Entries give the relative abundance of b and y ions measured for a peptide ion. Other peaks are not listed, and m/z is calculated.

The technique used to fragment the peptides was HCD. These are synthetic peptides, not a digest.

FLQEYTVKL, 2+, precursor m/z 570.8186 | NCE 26
132.10 150 y1
260.20 200 y2
261.16 360 b2
389.22 120 b3
440.74 190 y7(2+)
460.31 120 y4
497.28 100 y8(2+)
623.38 170 y5
752.42 300 y6
880.48 999 y7
993.56 180 y8

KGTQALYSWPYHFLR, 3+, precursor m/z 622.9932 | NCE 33
175.12 340 y1
186.12 30 b2
286.67 190 y4(2+)
287.17 50 b3
288.20 120 y2
300.18 10 b6(2+)
368.20 60 y5(2+)
381.71 10 b7(2+)
415.23 30 b4
416.73 480 y6(2+)
425.23 30 b8(2+)
435.27 180 y3
486.27 100 b5
509.77 70 y7(2+)
518.27 20 b9(2+)
553.28 30 y8(2+)
572.33 340 y4
599.35 210 b6
634.81 30 y9(2+)
691.36 20 y10(2+)
735.39 280 y5
762.41 140 b7
832.45 999 y6
849.45 280 b8
869.94 30 y14(2+)
1018.53 80 y7
1035.53 100 b9
1105.56 70 y8
1268.62 40 y9

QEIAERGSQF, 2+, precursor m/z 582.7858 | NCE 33
166.09 250 y1
258.11 280 b2
294.14 30 y2
371.19 60 b3
436.22 10 b8(2+)
500.25 170 b9(2+)
594.30 160 y5
723.34 320 y6
727.37 10 b6
784.39 20 b7
794.38 999 y7
871.43 70 b8
907.46 939 y8
999.49 40 b9
1036.51 150 y9

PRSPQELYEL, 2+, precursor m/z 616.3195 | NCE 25
132.10 200 y1
254.16 110 b2
261.14 220 y2
348.18 110 b6(2+)
404.72 440 b7(2+)
424.21 210 y3
486.25 400 b8(2+)
537.29 100 y4
550.77 999 b9(2+)
566.30 140 b5
695.35 360 b6
808.43 929 b7
971.49 819 b8
978.48 60 y8
1100.54 310 b9